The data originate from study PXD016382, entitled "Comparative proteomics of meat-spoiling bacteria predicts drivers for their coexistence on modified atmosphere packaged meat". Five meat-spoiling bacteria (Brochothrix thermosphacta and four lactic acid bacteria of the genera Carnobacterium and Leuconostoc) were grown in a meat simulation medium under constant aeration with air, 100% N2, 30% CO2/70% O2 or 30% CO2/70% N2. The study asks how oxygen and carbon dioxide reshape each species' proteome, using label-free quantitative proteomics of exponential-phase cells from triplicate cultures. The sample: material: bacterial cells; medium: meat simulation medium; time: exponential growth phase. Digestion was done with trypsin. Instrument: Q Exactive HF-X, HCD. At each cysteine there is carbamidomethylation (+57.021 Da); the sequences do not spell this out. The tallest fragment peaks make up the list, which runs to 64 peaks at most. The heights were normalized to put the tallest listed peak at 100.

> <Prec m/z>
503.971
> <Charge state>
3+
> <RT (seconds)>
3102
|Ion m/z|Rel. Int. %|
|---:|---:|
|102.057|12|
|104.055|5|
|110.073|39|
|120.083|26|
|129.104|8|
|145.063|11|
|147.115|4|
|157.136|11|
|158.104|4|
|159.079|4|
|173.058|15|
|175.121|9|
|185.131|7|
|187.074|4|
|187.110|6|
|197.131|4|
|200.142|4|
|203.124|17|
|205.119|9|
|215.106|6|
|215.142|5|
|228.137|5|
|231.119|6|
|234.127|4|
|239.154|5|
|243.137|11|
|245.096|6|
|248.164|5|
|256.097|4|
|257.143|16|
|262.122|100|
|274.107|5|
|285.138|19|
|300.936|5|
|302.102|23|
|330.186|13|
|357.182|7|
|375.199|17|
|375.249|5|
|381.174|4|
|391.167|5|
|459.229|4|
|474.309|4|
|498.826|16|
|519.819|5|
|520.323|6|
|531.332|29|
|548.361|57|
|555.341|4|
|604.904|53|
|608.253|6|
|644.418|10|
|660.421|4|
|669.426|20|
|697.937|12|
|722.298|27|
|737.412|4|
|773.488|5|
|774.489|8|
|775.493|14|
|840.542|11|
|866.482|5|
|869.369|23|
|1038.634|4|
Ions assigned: 175.121 = y1 +R, 474.309 = y4 +VSL, 531.332 = y5 +G, 644.418 = y6 +L, 840.542 = y8 +PV, 498.826 = y9++ +R, 548.361 = y10++ +V, 604.904 = y11++ +I, 669.426 = y12++ +E, 697.937 = y13++ +G, 173.058 = b2 +N(deam)G, 302.102 = b3 +E, 866.482 = b8, 660.421 = y12-H2O++, 145.063 = a2, 274.107 = a3, 102.057 = E immonium
Top candidate: N(deam)GEIVRPVLGVSLR
Confidence: 0.99
Lower-ranked matches: none
Formula: C66H116N20O20 | Monoisotopic mass: 1508.8675 Da | Intensity explained: 37% | Bonds covered: 10 of 13 | Observed mass: 1508.891 Da | Residues whose order the peaks leave open: P7-V8, V11-L13